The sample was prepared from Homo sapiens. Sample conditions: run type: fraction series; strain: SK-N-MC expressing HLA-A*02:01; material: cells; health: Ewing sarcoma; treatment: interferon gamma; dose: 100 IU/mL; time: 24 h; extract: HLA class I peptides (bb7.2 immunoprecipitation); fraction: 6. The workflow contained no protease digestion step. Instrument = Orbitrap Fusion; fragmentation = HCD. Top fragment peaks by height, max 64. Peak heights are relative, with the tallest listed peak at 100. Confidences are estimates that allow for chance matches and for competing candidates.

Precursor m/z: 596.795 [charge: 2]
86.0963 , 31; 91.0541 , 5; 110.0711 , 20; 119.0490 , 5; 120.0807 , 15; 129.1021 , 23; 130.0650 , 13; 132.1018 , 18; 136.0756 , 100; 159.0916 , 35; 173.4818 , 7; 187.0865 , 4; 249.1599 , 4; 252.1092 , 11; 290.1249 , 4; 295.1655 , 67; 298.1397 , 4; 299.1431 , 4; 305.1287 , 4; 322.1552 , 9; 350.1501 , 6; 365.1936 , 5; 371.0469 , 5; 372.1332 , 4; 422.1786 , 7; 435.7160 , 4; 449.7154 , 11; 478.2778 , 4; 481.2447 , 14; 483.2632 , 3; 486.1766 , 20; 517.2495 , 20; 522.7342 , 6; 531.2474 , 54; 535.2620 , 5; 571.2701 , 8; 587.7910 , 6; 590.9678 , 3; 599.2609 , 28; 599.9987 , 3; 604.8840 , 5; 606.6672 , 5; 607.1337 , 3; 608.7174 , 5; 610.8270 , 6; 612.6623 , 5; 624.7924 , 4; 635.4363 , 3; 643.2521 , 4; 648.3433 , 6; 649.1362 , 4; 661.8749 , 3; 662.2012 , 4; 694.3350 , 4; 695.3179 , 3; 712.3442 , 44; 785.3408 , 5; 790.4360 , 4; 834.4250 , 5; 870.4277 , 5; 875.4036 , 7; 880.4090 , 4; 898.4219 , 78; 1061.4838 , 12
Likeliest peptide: SM[Oxidation]HNILWYL (prob. 99%)
Calculated mass: 1191.5747 Da
Share of listed intensity explained: 75%
Cleavages seen: 6 of 8
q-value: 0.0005
Source protein: Glycerophosphodiester phosphodiesterase 1 (GDE1, Q9NZC3)
Residues: 260-268
Species: Homo sapiens
Observed mass: 1191.575 Da
Order taken from the database: S1-H3
Annotation:
86.0963 → immonium L/I
110.0711 → immonium H
132.1018 → y(1)+
136.0756 → immonium Y
159.0916 → immonium W
252.1092 → internal HN
295.1655 → y(2)+
322.1552 → internal WY-CO
350.1501 → internal WY
365.1936 → internal HNI
372.1332 → b(3)+
422.1786 → b(4)-CH4SO+
449.7154 → b(7)++
478.2778 → internal HNIL
481.2447 → y(3)+
486.1766 → b(4)+
522.7342 → b(8)-NH3++
531.2474 → b(8)++
535.2620 → b(5)-CH4SO+
587.7910 → parent-H2O++
599.2609 → b(5)+
648.3433 → b(6)-CH4SO+
694.3350 → b(6)-H2O+
695.3179 → b(6)-NH3+
712.3442 → b(6)+
834.4250 → b(7)-CH4SO+
870.4277 → a(7)+
880.4090 → b(7)-H2O+
898.4219 → b(7)+
1061.4838 → b(8)+